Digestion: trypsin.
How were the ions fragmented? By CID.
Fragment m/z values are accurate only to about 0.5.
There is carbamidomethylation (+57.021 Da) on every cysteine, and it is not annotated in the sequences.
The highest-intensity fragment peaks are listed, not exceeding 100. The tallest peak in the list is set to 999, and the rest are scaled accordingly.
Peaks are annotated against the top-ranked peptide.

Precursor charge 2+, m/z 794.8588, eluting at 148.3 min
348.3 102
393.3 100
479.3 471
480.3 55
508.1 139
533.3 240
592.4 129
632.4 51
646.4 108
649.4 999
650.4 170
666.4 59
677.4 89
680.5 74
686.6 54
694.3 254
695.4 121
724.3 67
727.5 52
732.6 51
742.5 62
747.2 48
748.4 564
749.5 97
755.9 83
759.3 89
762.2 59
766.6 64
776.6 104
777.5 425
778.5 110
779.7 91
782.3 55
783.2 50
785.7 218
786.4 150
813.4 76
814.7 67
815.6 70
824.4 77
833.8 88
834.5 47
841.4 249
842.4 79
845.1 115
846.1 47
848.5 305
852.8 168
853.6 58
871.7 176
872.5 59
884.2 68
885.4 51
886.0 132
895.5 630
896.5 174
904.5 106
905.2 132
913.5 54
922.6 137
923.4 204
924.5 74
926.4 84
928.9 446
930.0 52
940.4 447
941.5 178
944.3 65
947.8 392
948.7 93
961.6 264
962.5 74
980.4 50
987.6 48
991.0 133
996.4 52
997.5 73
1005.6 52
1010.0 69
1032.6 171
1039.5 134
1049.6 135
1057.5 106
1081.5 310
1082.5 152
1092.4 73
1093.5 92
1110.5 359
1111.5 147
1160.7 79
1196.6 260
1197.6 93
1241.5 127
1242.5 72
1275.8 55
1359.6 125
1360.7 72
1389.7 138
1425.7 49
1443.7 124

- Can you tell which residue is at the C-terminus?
  Lysine (K).

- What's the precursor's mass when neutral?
  The neutral mass is 1587.703 Da, from (m/z − 1.00728) × 2.

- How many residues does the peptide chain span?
  13 residues long.

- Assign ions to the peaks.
  y3 348.3, b3 393.3, y4 479.3, b4 508.1, y5 592.4, y6-NH3 632.4, y6 649.4, y6 M+1 650.4, a5 666.4, y11^2 680.5, b5 694.3, b5 M+1 695.4, y7 748.4, y7 M+1 749.5, a6 813.4, b6-NH3 824.4, b6 841.4, b6 M+1 842.4, y8 895.5, y8 M+1 896.5, b7-NH3 923.4, b7-NH3 M+1 924.5, b7 940.4, b7 M+1 941.5, b8-NH3 980.4, b8 997.5, y9 1081.5, y9 M+1 1082.5, b9-H2O 1092.4, b9-NH3 1093.5, b9 1110.5, b9 M+1 1111.5, y10 1196.6, y10 M+1 1197.6, b10 1241.5, b10 M+1 1242.5, y11 1359.6, y11 M+1 1360.7, b12-NH3 1425.7

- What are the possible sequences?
  #1 NDYDWFVGIMNSK, 0.99

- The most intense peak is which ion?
  m/z 649.4 represents y6, namely the last 6 residues (GIMNSK), charge 1+.

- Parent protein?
  DUF155 domain-containing protein (A0A8W8KCY6), residues 442 to 454; the same sequence is also encoded elsewhere (other genes: 1).

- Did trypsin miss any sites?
  Count: 0.

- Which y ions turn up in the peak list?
  y3, y4, y5, y6, y7, y8, y9, y10 and y11.